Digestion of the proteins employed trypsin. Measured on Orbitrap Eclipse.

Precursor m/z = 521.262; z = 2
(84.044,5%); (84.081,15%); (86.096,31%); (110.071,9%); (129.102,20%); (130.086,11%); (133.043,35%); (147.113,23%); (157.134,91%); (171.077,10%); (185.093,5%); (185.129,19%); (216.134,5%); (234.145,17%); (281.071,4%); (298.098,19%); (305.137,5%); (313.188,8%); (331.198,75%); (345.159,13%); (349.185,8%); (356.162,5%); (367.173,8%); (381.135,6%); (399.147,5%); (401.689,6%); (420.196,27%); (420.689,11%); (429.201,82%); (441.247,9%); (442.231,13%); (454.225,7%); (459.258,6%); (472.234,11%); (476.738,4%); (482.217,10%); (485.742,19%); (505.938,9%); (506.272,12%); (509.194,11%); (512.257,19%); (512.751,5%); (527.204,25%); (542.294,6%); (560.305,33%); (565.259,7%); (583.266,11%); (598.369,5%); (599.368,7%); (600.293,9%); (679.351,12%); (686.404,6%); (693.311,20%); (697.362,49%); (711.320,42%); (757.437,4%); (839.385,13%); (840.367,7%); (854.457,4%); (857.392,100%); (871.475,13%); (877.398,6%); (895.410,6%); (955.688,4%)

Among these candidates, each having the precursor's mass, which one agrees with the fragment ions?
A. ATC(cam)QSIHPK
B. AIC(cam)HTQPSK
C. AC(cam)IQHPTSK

The answer is B.

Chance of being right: 99%
Explained peaks:
| m/z | ion |
|---|---|
| 84.044 | imm. Q-NH3 |
| 84.081 | imm. K-NH3 |
| 86.096 | imm. L/I |
| 110.071 | imm. H |
| 129.102 | y1-H2O |
| 130.086 | y1-NH3 |
| 133.043 | imm. C(cam) |
| 147.113 | y1 |
| 157.134 | a2 |
| 185.093 | internal PS |
| 185.129 | b2 |
| 216.134 | y2-H2O |
| 234.145 | y2 |
| 298.098 | internal C(cam)H |
| 313.188 | y3-H2O |
| 331.198 | y3 |
| 345.159 | b3 |
| 349.185 | y6²⁺ |
| 356.162 | b6²⁺ |
| 367.173 | internal HTQ |
| 381.135 | internal C(cam)HT-H2O |
| 399.147 | internal C(cam)HT |
| 420.196 | y7-H2O²⁺ |
| 420.689 | y7-NH3²⁺ |
| 429.201 | y7²⁺ |
| 441.247 | y4-H2O |
| 442.231 | y4-NH3 |
| 454.225 | a4 |
| 459.258 | y4 |
| 476.738 | y8-H2O²⁺ |
| 482.217 | b4 |
| 485.742 | y8²⁺ |
| 512.257 | precursor-H2O²⁺ |
| 512.751 | precursor-NH3²⁺ |
| 527.204 | internal C(cam)HTQ |
| 542.294 | y5-H2O |
| 560.305 | y5 |
| 565.259 | b5-H2O |
| 583.266 | b5 |
| 679.351 | y6-H2O |
| 693.311 | b6-H2O |
| 697.362 | y6 |
| 711.320 | b6 |
| 839.385 | y7-H2O |
| 840.367 | y7-NH3 |
| 857.392 | y7 |
| 877.398 | b8-H2O |
| 895.410 | b8 |